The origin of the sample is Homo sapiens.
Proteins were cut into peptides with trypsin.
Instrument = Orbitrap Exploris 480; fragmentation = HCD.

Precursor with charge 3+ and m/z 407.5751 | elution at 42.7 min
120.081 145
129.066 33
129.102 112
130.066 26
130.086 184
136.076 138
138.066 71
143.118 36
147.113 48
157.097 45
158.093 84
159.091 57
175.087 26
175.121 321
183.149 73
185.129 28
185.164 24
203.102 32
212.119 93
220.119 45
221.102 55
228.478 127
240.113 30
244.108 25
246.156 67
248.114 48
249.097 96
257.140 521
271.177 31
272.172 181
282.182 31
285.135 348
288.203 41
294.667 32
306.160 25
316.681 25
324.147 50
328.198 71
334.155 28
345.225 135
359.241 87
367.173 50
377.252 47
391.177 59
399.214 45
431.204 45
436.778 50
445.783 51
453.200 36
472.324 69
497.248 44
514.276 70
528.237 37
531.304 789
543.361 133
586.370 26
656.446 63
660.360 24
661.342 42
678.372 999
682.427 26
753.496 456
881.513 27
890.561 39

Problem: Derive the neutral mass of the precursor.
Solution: 1219.703 Da, found by subtracting 1.00728 from the m/z and multiplying the difference by 3.

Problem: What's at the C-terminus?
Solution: Arginine, symbol R.

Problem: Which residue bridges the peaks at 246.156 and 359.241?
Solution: The interval measures 113.085 and matches leucine or isoleucine (L/I), residue mass 113.084.

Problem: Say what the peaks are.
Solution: 175.121 -> y1, 246.156 -> y2, 359.241 -> y3, 472.324 -> y4, 543.361 -> y5, 656.446 -> y6, 753.496 -> y7, 377.252 -> y7^2, 890.561 -> y8, 445.783 -> y8^2, 203.102 -> b2, 158.093 -> y1-NH3, 282.182 -> int. PLA, 367.173 -> int. TQH

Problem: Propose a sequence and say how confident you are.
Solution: TTQHPLALLAR
P(correct): 0.99
Alternative assignments: none

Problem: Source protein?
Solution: Serine/threonine-protein kinase TAO2 (TAOK2, Q9UL54), residues 1139 to 1149.

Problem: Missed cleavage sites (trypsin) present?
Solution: Missed sites: 0.

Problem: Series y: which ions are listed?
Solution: y1, y2, y3, y4, y5, y6, y7 and y8.